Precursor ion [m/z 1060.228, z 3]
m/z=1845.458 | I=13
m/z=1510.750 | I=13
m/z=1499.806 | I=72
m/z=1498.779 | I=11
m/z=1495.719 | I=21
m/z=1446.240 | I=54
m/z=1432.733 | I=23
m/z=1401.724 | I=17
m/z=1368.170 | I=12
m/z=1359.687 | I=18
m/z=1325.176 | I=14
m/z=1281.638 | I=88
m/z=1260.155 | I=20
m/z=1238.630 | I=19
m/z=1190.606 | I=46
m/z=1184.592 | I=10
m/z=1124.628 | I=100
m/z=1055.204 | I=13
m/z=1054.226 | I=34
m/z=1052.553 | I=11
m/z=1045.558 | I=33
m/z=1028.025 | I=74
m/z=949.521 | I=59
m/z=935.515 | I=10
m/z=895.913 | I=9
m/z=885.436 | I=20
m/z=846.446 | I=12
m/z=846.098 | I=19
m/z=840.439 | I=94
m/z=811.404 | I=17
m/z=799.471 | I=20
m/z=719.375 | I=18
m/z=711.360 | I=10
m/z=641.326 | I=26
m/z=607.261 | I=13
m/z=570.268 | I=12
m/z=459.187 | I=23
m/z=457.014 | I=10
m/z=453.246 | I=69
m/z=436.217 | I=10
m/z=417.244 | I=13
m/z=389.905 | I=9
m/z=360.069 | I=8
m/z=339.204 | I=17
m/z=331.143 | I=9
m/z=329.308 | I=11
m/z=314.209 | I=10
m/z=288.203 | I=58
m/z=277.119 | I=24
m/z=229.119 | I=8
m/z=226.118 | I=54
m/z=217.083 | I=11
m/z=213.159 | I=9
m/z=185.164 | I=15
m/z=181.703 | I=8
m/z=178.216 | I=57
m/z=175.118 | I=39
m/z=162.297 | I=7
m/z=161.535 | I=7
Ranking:
* VLTLSERPLDFLDLERPPTTPQNEEIR: 0.99
Modified residues: none | Molecular formula: C140H228N38O46 | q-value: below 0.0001 | From protein: Mitochondrial fission factor (MFF, Q9GZY8) | Protein's organism: Homo sapiens | Neutral mass: 3177.662 Da
Fragment ions:
| m/z | ion |
|---|---|
| 1124.63 | b10 |
| 840.44 | y14^2 |
| 1281.64 | y11 |
| 1028.03 | y17^2 |
| 1499.81 | b13 |
| 949.52 | b16^2 |
| 288.20 | y2 |
| 226.12 | int PQ |
| 1446.24 | b25^2 |
| 1190.61 | y20^2 |
| 175.12 | y1 |
| 1054.23 | p-H2O^3 |
| 641.33 | y11^2 |
| 799.47 | b7 |
| 885.44 | y7 |
| 719.38 | y12^2 |
| 185.16 | a2 |
| 417.24 | y3 |
| 1368.17 | y23-NH3^2 |
| 217.08 | int SE |
| 1184.59 | y10 |
| 314.21 | b3 |
| 213.16 | b2 |
| 229.12 | int LD |

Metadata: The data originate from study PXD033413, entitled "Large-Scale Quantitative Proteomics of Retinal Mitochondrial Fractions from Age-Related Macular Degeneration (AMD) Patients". The analysed material came from Homo sapiens. Sample conditions: material: retinal pigment epithelium, organelle-enriched fraction; clinical group: early AMD (Minnesota Grading System stage 2). Enzymatic digestion was performed using trypsin. Analysis was carried out on Orbitrap Fusion Lumos.